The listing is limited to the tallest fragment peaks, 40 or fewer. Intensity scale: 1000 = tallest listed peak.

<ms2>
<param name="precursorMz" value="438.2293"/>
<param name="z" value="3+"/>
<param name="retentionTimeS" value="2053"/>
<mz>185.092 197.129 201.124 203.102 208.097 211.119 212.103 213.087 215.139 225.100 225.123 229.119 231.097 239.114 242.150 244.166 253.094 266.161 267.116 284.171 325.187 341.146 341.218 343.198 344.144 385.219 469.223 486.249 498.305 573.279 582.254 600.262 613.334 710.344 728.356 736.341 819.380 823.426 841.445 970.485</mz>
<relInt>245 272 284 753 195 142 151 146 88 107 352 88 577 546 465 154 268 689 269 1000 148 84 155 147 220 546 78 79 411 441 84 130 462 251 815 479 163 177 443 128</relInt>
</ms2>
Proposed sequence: LQTEIDDLTHK (very high, 99%)
Modified residues: none; Molecular formula: C56H93N15O21; Calculated monoisotopic mass: 1311.6670 Da; Precursor error: -0.7 ppm; Bond coverage: 8 of 10; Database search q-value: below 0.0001; Source protein: C2 domain-containing protein (LMXM_33_2540, E9B545); Protein's organism: Leishmania mexicana; Measured neutral mass: 1311.666 Da
Peak annotations: 197.129 LT-H2O internal, 201.124 ID-CO internal, 203.102 TE-CO internal, 211.119 TH-CO internal, 213.087 TE-H2O internal, 215.139 LT internal, 225.123 b2-NH3, 229.119 ID internal, 231.097 TE internal, 239.114 TH internal, 242.150 b2, 266.161 y2-H2O, 284.171 y2, 325.187 b3-H2O, 343.198 b3, 344.144 IDD internal, 385.219 y3, 498.305 y4, 613.334 y5, 710.344 y6-H2O, 728.356 y6, 823.426 y7-H2O, 841.445 y7, 970.485 y8

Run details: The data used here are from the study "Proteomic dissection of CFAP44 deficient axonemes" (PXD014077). The biological source of the sample is Leishmania mexicana MHOM/GT/2001/U1103. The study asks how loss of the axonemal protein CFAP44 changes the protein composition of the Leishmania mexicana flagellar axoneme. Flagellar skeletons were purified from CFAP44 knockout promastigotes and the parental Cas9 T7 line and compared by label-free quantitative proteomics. Sample conditions: strain: MHOM/GT/2001/U1103 Cas9 T7; material: flagellar skeletons (axonemes) of promastigotes; genotype: parental (Cas9 T7); extract: detergent- and salt-insoluble flagellar skeleton fraction. Protein digestion was performed with trypsin. Fragmentation: HCD; instrument: Q Exactive.